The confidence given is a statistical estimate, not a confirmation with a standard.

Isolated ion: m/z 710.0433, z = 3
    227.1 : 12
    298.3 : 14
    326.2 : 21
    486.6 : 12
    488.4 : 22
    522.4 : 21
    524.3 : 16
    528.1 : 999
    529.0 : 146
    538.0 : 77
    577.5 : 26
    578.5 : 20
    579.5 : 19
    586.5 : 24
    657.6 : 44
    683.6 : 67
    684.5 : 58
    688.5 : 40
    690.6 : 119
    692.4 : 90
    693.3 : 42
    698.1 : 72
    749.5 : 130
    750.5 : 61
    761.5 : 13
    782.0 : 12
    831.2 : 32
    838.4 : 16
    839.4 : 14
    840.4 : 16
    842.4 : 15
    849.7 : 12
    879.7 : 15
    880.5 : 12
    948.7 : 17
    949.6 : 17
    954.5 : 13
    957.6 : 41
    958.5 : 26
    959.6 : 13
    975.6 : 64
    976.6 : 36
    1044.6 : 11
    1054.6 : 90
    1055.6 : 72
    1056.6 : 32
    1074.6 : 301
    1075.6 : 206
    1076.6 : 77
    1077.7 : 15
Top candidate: [Formyl]-TQQHILPEVPPVENFPVR
Conf.: 30%
Other possibilities: other, probability 70%
Interpreted peaks:
    227.1 : 12 = unassigned
    298.3 : 14 = unassigned
    326.2 : 21 = unassigned
    486.6 : 12 = unassigned
    488.4 : 22 = b8++
    522.4 : 21 = unassigned
    524.3 : 16 = unassigned
    528.1 : 999 = y9++
    529.0 : 146 = unassigned
    538.0 : 77 = b9++
    577.5 : 26 = unassigned
    578.5 : 20 = unassigned
    579.5 : 19 = unassigned
    586.5 : 24 = b10++
    657.6 : 44 = unassigned
    683.6 : 67 = unassigned
    684.5 : 58 = unassigned
    688.5 : 40 = unassigned
    690.6 : 119 = y12++
    692.4 : 90 = unassigned
    693.3 : 42 = unassigned
    698.1 : 72 = unassigned
    749.5 : 130 = b6
    750.5 : 61 = b6 isotope
    761.5 : 13 = unassigned
    782.0 : 12 = unassigned
    831.2 : 32 = unassigned
    838.4 : 16 = unassigned
    839.4 : 14 = unassigned
    840.4 : 16 = unassigned
    842.4 : 15 = unassigned
    849.7 : 12 = unassigned
    879.7 : 15 = unassigned
    880.5 : 12 = unassigned
    948.7 : 17 = unassigned
    949.6 : 17 = unassigned
    954.5 : 13 = unassigned
    957.6 : 41 = unassigned
    958.5 : 26 = unassigned
    959.6 : 13 = unassigned
    975.6 : 64 = b8
    976.6 : 36 = b8 isotope
    1044.6 : 11 = unassigned
    1054.6 : 90 = y9
    1055.6 : 72 = y9 isotope
    1056.6 : 32 = unassigned
    1074.6 : 301 = b9
    1075.6 : 206 = b9 isotope
    1076.6 : 77 = unassigned
    1077.7 : 15 = unassigned

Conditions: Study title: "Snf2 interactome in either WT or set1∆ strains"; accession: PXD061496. Sample: Saccharomyces cerevisiae. Sample conditions: material: Snf2-GFP affinity purification; extract: GFP nanobody pull-down, in-gel trypsin digest. Proteins were proteolysed with trypsin. Mass spectrometer used: Orbitrap Fusion. Fragment masses are of low resolution, good to about 0.5 m/z.